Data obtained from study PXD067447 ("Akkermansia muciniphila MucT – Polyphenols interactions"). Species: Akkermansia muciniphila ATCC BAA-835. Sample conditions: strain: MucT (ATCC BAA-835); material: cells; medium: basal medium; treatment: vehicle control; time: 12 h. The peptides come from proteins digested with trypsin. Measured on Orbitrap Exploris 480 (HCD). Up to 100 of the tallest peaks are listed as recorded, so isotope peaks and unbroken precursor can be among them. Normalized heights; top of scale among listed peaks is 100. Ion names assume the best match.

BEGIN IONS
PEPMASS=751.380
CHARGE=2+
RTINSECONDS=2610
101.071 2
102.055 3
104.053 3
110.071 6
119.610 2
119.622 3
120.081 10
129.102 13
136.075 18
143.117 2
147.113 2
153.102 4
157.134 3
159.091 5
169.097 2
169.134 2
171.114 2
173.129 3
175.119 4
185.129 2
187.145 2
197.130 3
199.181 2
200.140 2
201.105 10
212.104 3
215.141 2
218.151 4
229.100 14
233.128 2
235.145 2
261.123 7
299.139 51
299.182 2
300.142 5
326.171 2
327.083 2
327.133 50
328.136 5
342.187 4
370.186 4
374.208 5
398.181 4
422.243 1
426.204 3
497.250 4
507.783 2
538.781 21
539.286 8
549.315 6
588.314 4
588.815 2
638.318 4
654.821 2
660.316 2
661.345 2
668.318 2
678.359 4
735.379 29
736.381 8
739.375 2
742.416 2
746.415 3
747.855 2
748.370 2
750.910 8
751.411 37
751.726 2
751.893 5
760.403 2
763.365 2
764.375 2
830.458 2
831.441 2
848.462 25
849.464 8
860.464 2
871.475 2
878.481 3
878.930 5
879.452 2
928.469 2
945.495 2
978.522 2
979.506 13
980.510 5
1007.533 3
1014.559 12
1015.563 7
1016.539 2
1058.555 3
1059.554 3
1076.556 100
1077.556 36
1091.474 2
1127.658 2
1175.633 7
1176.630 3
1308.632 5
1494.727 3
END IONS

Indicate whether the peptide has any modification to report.
No, there is none to report.

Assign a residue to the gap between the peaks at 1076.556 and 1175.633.
Between the peaks lies a gap of 99.077, matching valine (V), for which the residue mass is 99.068.

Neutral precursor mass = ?
Result 1500.745 Da; calc: (m/z − 1.00728) × 2.

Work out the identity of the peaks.
mz,ion
175.119,y(1)
549.315,y(4)
678.359,y(5)
735.379,y(6)
848.462,y(7)
979.506,y(8)
1076.556,y(9)
538.781,y(9)(2+)
1175.633,y(10)
588.314,y(10)(2+)
327.133,b(2)
426.204,b(3)
830.458,y(7)-H2O
831.441,y(7)-NH3
1058.555,y(9)-H2O
299.139,a(2)
143.117,int(IG-CO)
169.134,int(VP-CO)
171.114,int(IG)
197.130,int(VP)
201.105,int(PM-CO)
229.100,int(PM)
342.187,int(PMI)
102.055,immonium E
104.053,immonium M
120.081,immonium F
136.075,immonium Y
300.142,a(2) 13C
328.136,b(2) 13C
539.286,y(9)(2+) 13C
588.815,y(10)(2+) 13C
736.381,y(6) 13C
849.464,y(7) 13C
980.510,y(8) 13C
1059.554,y(9)-H2O 13C
1077.556,y(9) 13C
1176.630,y(10) 13C

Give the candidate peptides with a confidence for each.
- YYVPMIGEFNIR	very high

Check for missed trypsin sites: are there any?
No missed cleavages.

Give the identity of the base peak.
Identity of m/z 1076.556: y(9) - the last 9 residues (PMIGEFNIR), charge 1+.

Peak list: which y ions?
y1, y4, y5, y6, y7, y8, y9 and y10.

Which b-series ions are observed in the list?
b2 and b3.